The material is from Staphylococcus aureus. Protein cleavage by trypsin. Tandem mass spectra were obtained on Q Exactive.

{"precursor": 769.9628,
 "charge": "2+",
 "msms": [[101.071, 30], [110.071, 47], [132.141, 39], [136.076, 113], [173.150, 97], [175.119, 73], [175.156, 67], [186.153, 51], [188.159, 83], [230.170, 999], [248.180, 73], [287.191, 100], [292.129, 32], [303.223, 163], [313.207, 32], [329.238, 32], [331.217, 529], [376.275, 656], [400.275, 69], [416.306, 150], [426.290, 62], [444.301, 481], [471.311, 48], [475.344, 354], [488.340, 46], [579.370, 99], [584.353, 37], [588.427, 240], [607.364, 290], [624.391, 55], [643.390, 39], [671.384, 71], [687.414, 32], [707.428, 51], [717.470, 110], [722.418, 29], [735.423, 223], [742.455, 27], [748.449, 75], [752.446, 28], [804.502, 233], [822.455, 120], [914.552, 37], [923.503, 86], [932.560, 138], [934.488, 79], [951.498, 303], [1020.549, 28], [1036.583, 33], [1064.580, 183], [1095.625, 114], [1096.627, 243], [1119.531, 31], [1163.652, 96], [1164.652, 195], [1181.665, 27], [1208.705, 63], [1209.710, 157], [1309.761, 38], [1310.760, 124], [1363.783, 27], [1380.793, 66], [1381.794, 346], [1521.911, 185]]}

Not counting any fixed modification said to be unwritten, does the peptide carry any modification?
Yes, as follows: a TMT 6/10/11-plex tag on the N-terminus and a TMT 6/10/11-plex tag on K9.

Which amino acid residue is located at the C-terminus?
Lysine [K].

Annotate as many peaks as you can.
y1 (376.275), y2 (475.344), y3 (588.427), y4 (717.470), y5 (804.502), y6 (932.560), y7 (1095.625), y8 (1208.705), b1 (331.217), b2 (444.301), b3 (607.364), b4 (735.423), b5 (822.455), b6 (951.498), b7 (1064.580), b8 (1163.652), y6-H2O (914.552), b2-H2O (426.290), a1 (303.223), a2 (416.306), a3 (579.370), a4 (707.428), a6 (923.503), a7 (1036.583), internal YQ (292.129), imm(Q) (101.071), imm(Y) (136.076), cleaved tag (230.170)

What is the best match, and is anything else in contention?
[TMT6plex]-TLYQSEIVK[TMT6plex]
Chance of being right: 0.99
Runners-up: none found

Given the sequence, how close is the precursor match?
Referenced to the computed m/z of 769.9633, the error is -0.7 ppm.

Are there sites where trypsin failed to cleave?
No missed cleavages.